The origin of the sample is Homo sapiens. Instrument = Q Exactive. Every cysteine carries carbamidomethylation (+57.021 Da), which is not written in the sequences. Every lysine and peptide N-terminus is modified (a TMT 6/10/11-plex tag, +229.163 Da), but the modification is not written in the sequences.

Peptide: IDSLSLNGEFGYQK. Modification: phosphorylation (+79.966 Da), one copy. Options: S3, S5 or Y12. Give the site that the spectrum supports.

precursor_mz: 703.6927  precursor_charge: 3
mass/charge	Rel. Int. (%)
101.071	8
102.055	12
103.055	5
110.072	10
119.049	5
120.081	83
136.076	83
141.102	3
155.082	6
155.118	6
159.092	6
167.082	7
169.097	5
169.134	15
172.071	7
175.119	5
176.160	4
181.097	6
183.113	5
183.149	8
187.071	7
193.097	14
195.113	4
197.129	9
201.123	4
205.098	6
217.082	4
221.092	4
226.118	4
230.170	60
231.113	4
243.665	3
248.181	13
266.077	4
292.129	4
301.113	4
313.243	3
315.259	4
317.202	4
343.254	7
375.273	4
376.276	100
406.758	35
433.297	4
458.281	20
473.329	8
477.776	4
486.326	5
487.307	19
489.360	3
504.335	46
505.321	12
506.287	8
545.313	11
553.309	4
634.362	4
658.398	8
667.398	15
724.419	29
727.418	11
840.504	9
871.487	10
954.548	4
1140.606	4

The assignment to S5 agrees with b3 at 545.313 and b4 at 658.398, while the assignment to S3 does not. S5, not Y12, is consistent with y3 at 667.398, y4 at 724.419 and y5 at 871.487. Localized to S5: IDSLS(ph)LNGEFGYQK.

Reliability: 0.99
Labelled peaks: y1 = 376.276, imm. F = 120.081, imm. Y = 136.076, cleaved tag = 230.170, y2 = 504.335, y4 = 724.419, b2 = 458.281, y2-NH3 = 487.307, y3 = 667.398, int(GY-CO) = 193.097, imm. E = 102.055, b3 = 545.313, b5-H3PO4 = 727.418, y5 = 871.487, b6-H3PO4 = 840.504, imm. Q = 101.071, b4 = 658.398, int(NG) = 172.071, int(GE) = 187.071, b1 = 343.254, int(FG) = 205.098, y2-H2O = 486.326, int(SL-H2O) = 183.113, int(YQ) = 292.129, int(NGE) = 301.113, a1 = 315.259, b9-H3PO4 = 1140.606, int(GY) = 221.092, b7-H3PO4 = 954.548, int(SL) = 201.123